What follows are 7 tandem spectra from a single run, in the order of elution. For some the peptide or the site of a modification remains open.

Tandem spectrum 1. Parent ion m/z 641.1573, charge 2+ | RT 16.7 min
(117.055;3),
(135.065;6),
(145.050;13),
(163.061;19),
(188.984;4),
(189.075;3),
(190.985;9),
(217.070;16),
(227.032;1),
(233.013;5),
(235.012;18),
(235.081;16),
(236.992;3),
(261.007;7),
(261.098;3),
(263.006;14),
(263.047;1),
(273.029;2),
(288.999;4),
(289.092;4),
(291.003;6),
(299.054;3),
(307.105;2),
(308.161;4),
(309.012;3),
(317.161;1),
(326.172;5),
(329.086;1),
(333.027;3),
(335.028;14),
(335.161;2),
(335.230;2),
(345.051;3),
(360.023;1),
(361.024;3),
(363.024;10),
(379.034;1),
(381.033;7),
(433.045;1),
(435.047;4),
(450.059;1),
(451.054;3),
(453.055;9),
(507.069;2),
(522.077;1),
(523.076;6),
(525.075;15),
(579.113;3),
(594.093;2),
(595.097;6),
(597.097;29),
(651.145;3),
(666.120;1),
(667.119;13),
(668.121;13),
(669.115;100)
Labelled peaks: no ion series assigned
Candidate: unidentified

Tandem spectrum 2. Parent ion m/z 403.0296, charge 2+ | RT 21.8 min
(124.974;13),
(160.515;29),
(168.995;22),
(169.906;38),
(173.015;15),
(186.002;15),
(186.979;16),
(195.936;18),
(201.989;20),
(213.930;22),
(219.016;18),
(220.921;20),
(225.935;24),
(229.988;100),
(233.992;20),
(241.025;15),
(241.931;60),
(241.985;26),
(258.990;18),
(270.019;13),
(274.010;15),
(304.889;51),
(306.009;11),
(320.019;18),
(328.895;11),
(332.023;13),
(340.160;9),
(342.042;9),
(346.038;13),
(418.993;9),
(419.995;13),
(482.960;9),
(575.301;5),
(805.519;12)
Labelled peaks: no ion series assigned
Candidate: unassigned

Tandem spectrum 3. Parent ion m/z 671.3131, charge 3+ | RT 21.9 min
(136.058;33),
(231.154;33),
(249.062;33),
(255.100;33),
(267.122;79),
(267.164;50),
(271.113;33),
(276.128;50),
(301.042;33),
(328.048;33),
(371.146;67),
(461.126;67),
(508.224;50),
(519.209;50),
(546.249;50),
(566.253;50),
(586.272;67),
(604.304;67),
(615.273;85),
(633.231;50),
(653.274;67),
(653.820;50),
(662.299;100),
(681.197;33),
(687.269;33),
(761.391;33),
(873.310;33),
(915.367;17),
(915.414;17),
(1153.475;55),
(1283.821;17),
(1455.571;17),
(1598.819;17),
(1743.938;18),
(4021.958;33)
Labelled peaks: no ion series assigned
Candidate: none found

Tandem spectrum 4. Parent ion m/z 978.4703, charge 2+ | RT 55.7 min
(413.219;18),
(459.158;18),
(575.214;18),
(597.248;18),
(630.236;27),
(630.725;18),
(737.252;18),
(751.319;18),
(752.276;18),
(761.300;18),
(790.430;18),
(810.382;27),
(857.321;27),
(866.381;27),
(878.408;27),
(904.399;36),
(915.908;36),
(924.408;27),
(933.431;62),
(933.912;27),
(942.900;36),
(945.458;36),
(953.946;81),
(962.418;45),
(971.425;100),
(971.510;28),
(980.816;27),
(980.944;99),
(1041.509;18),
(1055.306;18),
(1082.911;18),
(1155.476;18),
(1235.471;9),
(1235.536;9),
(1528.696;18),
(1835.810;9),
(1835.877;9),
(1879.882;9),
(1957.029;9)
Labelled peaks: no ion series assigned
Candidate: none found

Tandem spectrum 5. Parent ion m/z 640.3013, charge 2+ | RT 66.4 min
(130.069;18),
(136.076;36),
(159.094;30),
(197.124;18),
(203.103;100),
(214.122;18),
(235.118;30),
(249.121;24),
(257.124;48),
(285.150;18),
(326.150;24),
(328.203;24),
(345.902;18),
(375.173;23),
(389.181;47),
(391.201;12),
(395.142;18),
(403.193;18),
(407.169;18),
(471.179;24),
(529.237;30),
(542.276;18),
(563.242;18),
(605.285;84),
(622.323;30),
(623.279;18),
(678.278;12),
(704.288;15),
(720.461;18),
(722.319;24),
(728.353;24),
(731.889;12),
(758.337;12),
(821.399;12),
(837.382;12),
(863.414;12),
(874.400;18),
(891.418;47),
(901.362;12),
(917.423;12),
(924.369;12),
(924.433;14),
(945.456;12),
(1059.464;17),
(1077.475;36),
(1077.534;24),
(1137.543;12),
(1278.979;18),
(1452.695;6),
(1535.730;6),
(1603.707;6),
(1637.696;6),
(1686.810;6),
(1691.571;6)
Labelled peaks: no ion series assigned
Candidate: no peptide assigned

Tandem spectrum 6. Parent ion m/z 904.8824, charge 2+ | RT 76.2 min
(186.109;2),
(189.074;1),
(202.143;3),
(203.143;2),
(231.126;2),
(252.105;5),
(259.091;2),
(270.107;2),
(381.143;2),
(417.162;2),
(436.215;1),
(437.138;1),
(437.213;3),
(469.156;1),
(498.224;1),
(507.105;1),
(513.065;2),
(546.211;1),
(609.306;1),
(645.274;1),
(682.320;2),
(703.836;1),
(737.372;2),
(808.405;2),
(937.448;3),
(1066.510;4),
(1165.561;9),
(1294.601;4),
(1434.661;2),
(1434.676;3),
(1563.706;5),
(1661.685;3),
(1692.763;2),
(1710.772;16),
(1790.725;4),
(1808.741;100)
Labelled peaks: precursor (1808.741) | b11 (1165.561) | b15-H3PO4 (1563.706) | b12 (1294.601) | b10 (1066.510) | b9 (937.448) | b14-H3PO4 (1434.676) | b15 (1661.685) | y4-H3PO4 (417.162) | b13-H3PO4++ (682.320) | y2-H2O (259.091) | y5-H3PO4 (546.211) | y6-H3PO4 (645.274)
Candidate: KHNRSGAADEVES[+79.9663]AEE (prob. 0.90)
Modified residues: phosphorylation on S13
Intensity explained: 70%

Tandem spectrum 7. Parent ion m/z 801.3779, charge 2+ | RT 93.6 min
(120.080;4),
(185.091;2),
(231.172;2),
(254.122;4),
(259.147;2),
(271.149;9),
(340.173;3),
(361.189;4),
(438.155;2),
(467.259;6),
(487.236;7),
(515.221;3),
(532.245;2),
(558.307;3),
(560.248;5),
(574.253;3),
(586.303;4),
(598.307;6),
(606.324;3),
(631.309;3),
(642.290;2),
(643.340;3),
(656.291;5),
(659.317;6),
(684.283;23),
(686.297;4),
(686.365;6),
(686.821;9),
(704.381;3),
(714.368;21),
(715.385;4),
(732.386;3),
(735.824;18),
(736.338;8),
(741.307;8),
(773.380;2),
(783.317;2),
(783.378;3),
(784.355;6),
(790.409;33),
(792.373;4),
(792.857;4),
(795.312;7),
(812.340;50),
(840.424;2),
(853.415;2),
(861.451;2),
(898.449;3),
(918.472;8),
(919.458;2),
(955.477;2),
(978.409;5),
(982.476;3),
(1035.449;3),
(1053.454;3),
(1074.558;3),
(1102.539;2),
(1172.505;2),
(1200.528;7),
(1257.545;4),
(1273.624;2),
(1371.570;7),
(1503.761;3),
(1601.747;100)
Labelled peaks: no ion series assigned
Candidate: no confident match

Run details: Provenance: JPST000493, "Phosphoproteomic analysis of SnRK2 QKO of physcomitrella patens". Sample conditions: organism: Physcomitrella patens. Protease used: trypsin. Acquisition was done on TripleTOF 5600.